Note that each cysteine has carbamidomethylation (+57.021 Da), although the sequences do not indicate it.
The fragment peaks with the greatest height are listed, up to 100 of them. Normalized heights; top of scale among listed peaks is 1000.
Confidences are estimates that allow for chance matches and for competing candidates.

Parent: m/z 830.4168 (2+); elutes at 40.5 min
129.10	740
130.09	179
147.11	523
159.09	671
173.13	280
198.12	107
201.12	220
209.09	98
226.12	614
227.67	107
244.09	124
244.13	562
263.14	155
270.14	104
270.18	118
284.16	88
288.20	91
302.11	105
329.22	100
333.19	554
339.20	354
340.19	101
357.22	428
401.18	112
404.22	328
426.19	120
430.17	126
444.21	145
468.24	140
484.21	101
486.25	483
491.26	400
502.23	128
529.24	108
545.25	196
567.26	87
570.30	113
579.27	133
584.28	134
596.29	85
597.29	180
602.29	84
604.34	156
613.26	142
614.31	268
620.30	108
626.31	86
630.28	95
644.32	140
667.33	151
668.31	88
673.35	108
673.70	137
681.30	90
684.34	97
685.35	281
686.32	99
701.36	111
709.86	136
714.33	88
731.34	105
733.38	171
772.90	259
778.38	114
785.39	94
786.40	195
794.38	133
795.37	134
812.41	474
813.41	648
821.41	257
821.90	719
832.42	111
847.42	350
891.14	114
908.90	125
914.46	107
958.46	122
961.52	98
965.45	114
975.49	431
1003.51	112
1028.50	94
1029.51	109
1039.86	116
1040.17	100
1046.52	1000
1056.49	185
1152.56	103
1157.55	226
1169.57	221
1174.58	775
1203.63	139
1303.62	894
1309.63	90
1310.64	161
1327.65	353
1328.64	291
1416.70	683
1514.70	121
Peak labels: 147.11 -> y1, 333.19 -> y2, 404.22 -> y3, 491.26 -> y4, 604.34 -> y5, 733.38 -> y6, 847.42 -> y7, 975.49 -> y8, 1046.52 -> y9, 1174.58 -> y10, 1303.62 -> y11, 1416.70 -> y12, 772.90 -> y13++, 244.13 -> b2, 357.22 -> b3, 486.25 -> b4, 614.31 -> b5, 685.35 -> b6, 813.41 -> b7, 1056.49 -> b9, 1169.57 -> b10, 1327.65 -> b12, 129.10 -> y1-H2O, 130.09 -> y1-NH3, 958.46 -> y8-NH3, 1028.50 -> y9-H2O, 1157.55 -> y10-NH3, 579.27 -> y10-NH3++, 226.12 -> b2-H2O, 339.20 -> b3-H2O, 340.19 -> b3-NH3, 468.24 -> b4-H2O, 596.29 -> b5-H2O, 597.29 -> b5-NH3, 668.31 -> b6-NH3, 1152.56 -> b10-NH3, 620.30 -> b11-NH3++, 1309.63 -> b12-H2O, 329.22 -> a3, 821.41 -> prec-H2O++, 821.90 -> prec-NH3++, 173.13 -> int LS-CO, 201.12 -> int LS, 244.09 -> int NE, 444.21 -> int NELS, 159.09 -> imm W
Assignment: DKLEQAQNELSAWK
Match confidence: confident
Formula: C72H114N20O25
Precursor mass error: -4.4 ppm
Backbone bonds with an ion: 13 of 13
Protein's organism: Homo sapiens
Precursor neutral mass: 1658.819 Da
Stretches of unproven order: none

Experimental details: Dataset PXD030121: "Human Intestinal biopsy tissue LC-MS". Sample origin: Homo sapiens. Recorded for this sample: material: colon biopsy tissue; clinical group: severe ulcerative colitis; treatment: none (no infliximab history). Protein digestion was performed with trypsin. Instrument = Orbitrap Exploris 480; fragmentation = HCD.